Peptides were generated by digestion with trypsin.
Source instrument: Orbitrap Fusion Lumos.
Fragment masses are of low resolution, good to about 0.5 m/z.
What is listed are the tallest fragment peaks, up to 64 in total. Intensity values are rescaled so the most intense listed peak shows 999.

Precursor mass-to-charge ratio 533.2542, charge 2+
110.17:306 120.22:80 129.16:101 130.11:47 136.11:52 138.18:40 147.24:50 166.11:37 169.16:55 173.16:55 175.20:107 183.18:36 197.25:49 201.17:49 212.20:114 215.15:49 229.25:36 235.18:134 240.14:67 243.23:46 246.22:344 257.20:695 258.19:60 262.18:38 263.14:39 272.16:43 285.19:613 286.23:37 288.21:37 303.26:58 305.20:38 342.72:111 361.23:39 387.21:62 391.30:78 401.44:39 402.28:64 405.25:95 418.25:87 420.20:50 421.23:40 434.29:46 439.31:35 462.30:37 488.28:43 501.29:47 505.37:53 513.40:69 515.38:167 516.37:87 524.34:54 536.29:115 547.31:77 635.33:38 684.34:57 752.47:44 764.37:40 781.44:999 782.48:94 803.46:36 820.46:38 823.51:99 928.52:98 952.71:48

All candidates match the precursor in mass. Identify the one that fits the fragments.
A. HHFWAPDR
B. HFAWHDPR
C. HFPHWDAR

C, sequence HFPHWDAR. A count of matched b and y ions gives 4 for A, 9 for B and 11 for C.

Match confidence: 0.99
Peak identities: 175.20 -> y1, 246.22 -> y2, 361.23 -> y3, 547.31 -> y4, 684.34 -> y5, 342.72 -> y5++, 781.44 -> y6, 391.30 -> y6++, 928.52 -> y7, 285.19 -> b2, 820.46 -> b6, 229.25 -> y2-NH3, 764.37 -> y6-NH3, 501.29 -> b4-H2O, 257.20 -> a2, 524.34 -> parent-H2O++, 120.22 -> immonium F, 782.48 -> y6 13C